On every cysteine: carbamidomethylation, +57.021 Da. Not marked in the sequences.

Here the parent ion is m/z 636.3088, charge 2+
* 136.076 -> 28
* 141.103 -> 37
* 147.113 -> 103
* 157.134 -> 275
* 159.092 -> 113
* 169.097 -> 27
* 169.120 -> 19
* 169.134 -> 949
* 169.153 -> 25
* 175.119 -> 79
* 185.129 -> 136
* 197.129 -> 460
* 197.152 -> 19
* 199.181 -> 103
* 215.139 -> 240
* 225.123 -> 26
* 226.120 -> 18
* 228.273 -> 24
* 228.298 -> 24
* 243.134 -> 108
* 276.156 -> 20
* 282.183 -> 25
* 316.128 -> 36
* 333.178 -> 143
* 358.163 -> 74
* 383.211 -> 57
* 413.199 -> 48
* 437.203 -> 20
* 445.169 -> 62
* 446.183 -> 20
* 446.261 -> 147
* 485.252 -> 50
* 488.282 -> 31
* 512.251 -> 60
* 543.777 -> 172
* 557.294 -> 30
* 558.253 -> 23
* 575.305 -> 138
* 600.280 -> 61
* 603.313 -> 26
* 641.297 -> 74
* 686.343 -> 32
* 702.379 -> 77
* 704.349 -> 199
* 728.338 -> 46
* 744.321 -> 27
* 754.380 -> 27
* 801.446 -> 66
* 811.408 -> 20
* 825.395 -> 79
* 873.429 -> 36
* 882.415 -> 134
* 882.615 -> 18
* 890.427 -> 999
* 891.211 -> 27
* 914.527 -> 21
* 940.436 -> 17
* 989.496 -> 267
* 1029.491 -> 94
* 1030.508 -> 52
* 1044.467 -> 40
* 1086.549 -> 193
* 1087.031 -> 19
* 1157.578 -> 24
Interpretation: ELFGPQDFYR (fairly confident, 90%)
Mods: none; Precursor error: +3.8 ppm; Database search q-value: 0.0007; Neutral mass: 1270.603 Da
Annotation: immonium Y 136.076; y1 175.119; a2 215.139; b2-H2O 225.123; b2 243.134; y6^2 413.199; y3 485.252; y4 600.280; y5 728.338; y6 825.395; y7 882.415; y8 1029.491
Probable second peptide in the scan: LAPVWEELGEK, 2+, precursor 635.84. Ions: y1 147.113; b2 185.129; y2 276.156; b3 282.183; y3 333.178; y4 446.261; y5 575.305; y6 704.349; y7 890.427; y8 989.496; y9 1086.549

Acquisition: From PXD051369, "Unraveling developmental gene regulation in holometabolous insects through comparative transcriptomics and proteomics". Taxonomy: Bombyx mori. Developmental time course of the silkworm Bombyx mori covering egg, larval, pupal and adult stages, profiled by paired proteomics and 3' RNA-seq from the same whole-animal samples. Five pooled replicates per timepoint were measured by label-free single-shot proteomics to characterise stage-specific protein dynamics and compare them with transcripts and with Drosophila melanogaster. enzyme=trypsin. Mass spectrometer Orbitrap Exploris 480, fragmentation HCD.